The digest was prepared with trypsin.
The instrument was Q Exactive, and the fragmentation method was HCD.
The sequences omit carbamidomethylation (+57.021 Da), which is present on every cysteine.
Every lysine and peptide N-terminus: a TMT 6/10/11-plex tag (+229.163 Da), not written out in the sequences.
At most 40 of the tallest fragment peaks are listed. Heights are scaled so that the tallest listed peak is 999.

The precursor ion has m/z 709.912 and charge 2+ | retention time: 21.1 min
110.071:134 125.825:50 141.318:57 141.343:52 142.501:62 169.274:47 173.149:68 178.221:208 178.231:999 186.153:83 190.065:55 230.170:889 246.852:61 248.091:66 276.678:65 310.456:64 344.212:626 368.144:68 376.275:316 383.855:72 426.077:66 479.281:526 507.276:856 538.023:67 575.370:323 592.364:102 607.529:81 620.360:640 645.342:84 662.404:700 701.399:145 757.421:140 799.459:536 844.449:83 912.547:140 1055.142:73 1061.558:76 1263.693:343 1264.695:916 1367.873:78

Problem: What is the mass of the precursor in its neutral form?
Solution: The expression (m/z − 1.00728) × 2 evaluates to 1417.809 Da.

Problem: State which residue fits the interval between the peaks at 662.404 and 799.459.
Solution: The interval measures 137.055 and matches histidine (H), residue mass 137.059.

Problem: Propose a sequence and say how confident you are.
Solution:
  NYIHSAQK (confidence 99%)

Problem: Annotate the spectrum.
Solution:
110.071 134 imm. H
125.825 50 unknown
141.318 57 unknown
141.343 52 unknown
142.501 62 unknown
169.274 47 unknown
173.149 68 unknown
178.221 208 unknown
178.231 999 unknown
186.153 83 unknown
190.065 55 unknown
230.170 889 intact tag
246.852 61 unknown
248.091 66 unknown
276.678 65 unknown
310.456 64 unknown
344.212 626 b1
368.144 68 unknown
376.275 316 y1
383.855 72 unknown
426.077 66 unknown
479.281 526 a2
507.276 856 b2
538.023 67 unknown
575.370 323 y3
592.364 102 a3
607.529 81 unknown
620.360 640 b3
645.342 84 unknown
662.404 700 y4
701.399 145 p-NH3++
757.421 140 b4
799.459 536 y5
844.449 83 b5
912.547 140 y6
1055.142 73 unknown
1061.558 76 unknown
1263.693 343 unknown
1264.695 916 unknown
1367.873 78 unknown

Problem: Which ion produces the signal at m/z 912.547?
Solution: The m/z 912.547 peak is y6, meaning the last 6 residues (IHSAQK), charge 1+.

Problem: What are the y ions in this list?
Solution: y1, y3, y4, y5 and y6.